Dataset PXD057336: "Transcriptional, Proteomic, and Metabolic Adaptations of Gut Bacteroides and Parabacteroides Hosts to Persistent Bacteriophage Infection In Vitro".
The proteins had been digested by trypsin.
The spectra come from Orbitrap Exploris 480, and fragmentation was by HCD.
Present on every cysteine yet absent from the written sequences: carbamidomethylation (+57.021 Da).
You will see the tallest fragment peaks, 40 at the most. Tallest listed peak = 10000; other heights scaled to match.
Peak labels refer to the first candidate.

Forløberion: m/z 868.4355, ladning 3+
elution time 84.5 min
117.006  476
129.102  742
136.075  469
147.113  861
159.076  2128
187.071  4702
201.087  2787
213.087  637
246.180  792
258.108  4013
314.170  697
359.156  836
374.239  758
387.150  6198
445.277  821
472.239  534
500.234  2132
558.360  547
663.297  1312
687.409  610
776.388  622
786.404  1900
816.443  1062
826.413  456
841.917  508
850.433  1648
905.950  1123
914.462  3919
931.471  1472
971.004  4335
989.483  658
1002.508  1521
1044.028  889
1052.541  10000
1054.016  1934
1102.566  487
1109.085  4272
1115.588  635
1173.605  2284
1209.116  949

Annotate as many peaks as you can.
y1-H2O = 129.10, immonium Y = 136.08, y1 = 147.11, a2 = 159.08, b2 = 187.07, internal AE = 201.09, y2 = 246.18, b3 = 258.11, internal AEI = 314.17, a4 = 359.16, y3 = 374.24, b4 = 387.15, y4 = 445.28, a5 = 472.24, b5 = 500.23, y5 = 558.36, b6 = 663.30, y6 = 687.41, b7 = 776.39, y14 2+ = 786.40, y7 = 816.44, y15-NH3 2+ = 841.92, y15 2+ = 850.43, y16-NH3 2+ = 905.95, y16 2+ = 914.46, y8 = 931.47, y17 2+ = 971.00, y9 = 1002.51, y18-NH3 2+ = 1044.03, y18 2+ = 1052.54, y19 2+ = 1109.09, y10 = 1115.59, y20 2+ = 1173.61, y21 2+ = 1209.12

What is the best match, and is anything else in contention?
  DAAEIYIQQGRQDLADEELAQVK (99%)

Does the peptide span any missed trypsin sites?
1, located after R11.

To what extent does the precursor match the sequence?
Compared with the calculated m/z (868.4364), the error amounts to -1.1 ppm.